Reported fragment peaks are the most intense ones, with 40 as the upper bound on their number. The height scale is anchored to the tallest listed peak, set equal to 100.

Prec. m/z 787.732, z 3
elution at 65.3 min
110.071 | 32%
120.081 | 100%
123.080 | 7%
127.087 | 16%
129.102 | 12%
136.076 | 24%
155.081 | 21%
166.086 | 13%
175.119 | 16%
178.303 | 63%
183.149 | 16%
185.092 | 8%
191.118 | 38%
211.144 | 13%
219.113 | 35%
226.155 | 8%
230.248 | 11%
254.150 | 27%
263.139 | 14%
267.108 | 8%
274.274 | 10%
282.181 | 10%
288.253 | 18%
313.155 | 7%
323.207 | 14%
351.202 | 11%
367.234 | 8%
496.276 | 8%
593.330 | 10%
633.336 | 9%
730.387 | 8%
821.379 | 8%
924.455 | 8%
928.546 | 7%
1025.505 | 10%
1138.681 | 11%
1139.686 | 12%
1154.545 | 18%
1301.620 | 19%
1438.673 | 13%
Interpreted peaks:
immonium Y: 136.076
y1: 175.119
b2: 185.092
y8: 928.546
y10: 1138.681
y10 iso1: 1139.686
Call: [+42.0106]-AASEGTADDSLYPIAVLIDELR (60%)
Neutral mass: 2360.174 Da

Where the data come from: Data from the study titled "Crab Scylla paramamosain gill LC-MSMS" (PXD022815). The material is from Scylla paramamosain. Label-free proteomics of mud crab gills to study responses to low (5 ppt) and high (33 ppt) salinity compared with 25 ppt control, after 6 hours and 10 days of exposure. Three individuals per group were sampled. The proteins underwent trypsin digestion. Fragmentation was carried out by HCD, with Orbitrap Fusion Lumos as the instrument.